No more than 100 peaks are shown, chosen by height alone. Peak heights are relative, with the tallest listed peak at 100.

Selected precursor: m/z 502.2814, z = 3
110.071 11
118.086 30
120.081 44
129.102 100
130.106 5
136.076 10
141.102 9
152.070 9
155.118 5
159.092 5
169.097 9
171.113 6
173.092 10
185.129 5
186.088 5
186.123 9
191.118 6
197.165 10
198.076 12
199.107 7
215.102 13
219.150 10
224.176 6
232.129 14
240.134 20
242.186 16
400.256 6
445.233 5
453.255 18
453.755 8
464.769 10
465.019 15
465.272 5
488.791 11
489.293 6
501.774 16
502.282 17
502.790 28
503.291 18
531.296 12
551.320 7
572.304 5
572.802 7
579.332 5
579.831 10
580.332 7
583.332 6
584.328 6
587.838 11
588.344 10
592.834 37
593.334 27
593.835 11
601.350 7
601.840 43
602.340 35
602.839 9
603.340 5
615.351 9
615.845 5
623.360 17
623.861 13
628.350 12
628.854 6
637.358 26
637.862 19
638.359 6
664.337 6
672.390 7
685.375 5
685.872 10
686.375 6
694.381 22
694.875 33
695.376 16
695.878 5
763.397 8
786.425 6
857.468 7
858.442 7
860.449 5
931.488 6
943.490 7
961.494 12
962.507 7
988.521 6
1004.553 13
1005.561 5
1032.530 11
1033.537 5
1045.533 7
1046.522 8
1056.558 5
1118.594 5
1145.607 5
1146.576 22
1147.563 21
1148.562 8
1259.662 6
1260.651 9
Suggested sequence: KLTGMAFRVPTANV [99%]
Modifications: none
Elemental formula: C67H113N19O18S
Calculated mass: 1503.8232 Da
Source protein: Glyceraldehyde-3-phosphate dehydrogenase (GAPDH, P04406)
Species: Homo sapiens
Precursor neutral mass: 1503.822 Da
Identified fragments: y1 at 118.086, immonium F at 120.081, y2-NH3 at 215.102, b2-H2O at 224.176, y2 at 232.129, b2 at 242.186, b4 at 400.256, b8++ at 453.255, b8++ isotope at 453.755, precursor+++ at 502.282, b5 at 531.296, b10++ at 551.320, y11-H2O++ at 572.802, b6-H2O at 584.328, b11-H2O++ at 592.834, b11-H2O++ isotope at 593.334, b11-H2O++ 2nd isotope at 593.835, b11++ at 601.840, b11++ isotope at 602.340, b11++ 2nd isotope at 602.839, b11++ 3rd isotope at 603.340, b12-H2O++ at 628.350, b12-H2O++ isotope at 628.854, b12++ at 637.358, b12++ isotope at 637.862, b12++ 2nd isotope at 638.359, b13-H2O++ at 685.375, b13-NH3++ at 685.872, b13-NH3++ isotope at 686.375, b13++ at 694.381

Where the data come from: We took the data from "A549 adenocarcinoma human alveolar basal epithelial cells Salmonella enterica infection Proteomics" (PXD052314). Organisms in this study: Escherichia coli and Homo sapiens. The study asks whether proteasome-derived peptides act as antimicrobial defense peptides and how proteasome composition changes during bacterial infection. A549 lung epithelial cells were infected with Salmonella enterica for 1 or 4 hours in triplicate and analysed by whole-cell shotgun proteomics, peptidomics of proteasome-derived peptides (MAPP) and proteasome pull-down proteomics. The sample: strain: A549; material: cells. Was there a digestion step? No, the peptides were measured without protease treatment. Instrument = Orbitrap Exploris 480; fragmentation = HCD.